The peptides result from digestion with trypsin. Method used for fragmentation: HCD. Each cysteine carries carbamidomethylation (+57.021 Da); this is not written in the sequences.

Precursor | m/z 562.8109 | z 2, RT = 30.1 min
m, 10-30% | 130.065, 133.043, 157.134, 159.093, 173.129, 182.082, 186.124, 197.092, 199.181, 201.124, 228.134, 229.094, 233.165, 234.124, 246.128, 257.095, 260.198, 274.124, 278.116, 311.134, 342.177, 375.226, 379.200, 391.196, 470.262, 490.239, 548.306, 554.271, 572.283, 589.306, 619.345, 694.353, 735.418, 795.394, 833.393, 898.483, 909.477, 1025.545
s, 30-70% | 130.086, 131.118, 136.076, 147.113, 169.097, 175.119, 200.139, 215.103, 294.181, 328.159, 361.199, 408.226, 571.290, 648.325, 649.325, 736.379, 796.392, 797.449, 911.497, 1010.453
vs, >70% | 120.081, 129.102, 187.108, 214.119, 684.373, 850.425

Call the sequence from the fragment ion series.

Precursor at m/z 562.8109 and 2+, hence neutral mass 1123.607 Da.

y series read C-terminus first; origin at water plus a proton (19.018):
y1 147.113: +128.095 = K
y2 294.181: +147.068 = F
y3 408.226: +114.045 = N
y4 571.290: +163.064 = Y
y5 684.373: +113.083 = L/I
y6 797.449: +113.076 = L/I
y7 911.497: +114.048 = N
y8 1025.545: +114.048 = N
What is left from the last y ion to MH+: 99.07 = V

b ions read from the N-terminal end; the starting point is a proton (1.007):
b2 214.119: +213.112 = a gap that could be G + R, or N + V
b3 328.159: +114.040 = N

It matches VNNILYNFK, which is 1123.603 Da by calculation. The mass differences alone cannot distinguish L from I.

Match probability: 99%
What each peak is:
| m/z | ion |
|---|---|
| 147.11 | y1 |
| 294.18 | y2 |
| 408.23 | y3 |
| 571.29 | y4 |
| 684.37 | y5 |
| 797.45 | y6 |
| 911.50 | y7 |
| 1025.55 | y8 |
| 214.12 | b2 |
| 328.16 | b3 |
| 129.10 | y1-H2O |
| 130.09 | y1-NH3 |
| 391.20 | y3-NH3 |
| 197.09 | b2-NH3 |
| 311.13 | b3-NH3 |
| 186.12 | a2 |
| 342.18 | internal-NNI |
| 120.08 | immonium F |
| 136.08 | immonium Y |